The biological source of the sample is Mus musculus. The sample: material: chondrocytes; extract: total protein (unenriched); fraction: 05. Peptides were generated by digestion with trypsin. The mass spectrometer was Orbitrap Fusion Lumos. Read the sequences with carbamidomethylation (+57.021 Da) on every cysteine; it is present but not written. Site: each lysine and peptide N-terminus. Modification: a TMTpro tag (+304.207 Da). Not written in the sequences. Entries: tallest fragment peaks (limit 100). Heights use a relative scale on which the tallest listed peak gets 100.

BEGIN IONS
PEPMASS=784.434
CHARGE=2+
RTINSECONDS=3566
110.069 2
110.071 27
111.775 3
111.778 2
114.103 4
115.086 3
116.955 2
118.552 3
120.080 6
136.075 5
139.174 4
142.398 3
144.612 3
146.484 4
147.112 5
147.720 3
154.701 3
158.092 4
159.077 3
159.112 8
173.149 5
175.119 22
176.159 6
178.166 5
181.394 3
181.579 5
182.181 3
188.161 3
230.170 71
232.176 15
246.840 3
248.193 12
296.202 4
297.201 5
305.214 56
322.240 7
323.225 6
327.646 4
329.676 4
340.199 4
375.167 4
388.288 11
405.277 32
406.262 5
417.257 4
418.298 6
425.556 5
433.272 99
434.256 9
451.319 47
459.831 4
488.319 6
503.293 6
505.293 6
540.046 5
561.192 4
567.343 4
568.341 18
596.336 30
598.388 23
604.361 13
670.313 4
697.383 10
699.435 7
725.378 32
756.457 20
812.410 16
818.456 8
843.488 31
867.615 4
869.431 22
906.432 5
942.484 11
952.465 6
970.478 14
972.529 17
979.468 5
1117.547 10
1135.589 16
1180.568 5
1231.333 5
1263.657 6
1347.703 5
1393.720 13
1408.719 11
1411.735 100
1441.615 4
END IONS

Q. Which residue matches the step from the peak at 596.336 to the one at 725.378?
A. Gap: 129.042 | Match: glutamate (E) | Residue mass: 129.043

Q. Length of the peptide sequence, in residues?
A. Number of residues: 8.

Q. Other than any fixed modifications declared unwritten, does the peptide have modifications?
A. No reportable modification.

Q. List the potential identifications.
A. QYESGTFK [99%]

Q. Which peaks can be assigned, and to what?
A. imm F 120.08, imm Y 136.08, int GT 159.08, tag ion 305.21, a1 405.28, b1 433.27, y1 451.32, a2 568.34, b2 596.34, y2 598.39, a3 697.38, y3 699.44, b3 725.38, y4 756.46, b4 812.41, y5 843.49, b5 869.43, a6 942.48, b6-H2O 952.47, b6 970.48, y6 972.53, b7 1117.55, y7 1135.59

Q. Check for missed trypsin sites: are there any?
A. There are none.

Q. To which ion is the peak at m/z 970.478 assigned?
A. The signal at m/z 970.478 corresponds to b6, namely the first 6 residues (QYESGT), charge 1+.

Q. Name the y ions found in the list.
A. y1, y2, y3, y4, y5, y6 and y7.

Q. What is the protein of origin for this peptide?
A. Uridine 5'-monophosphate synthase (Umps, P13439), residues 325 to 332.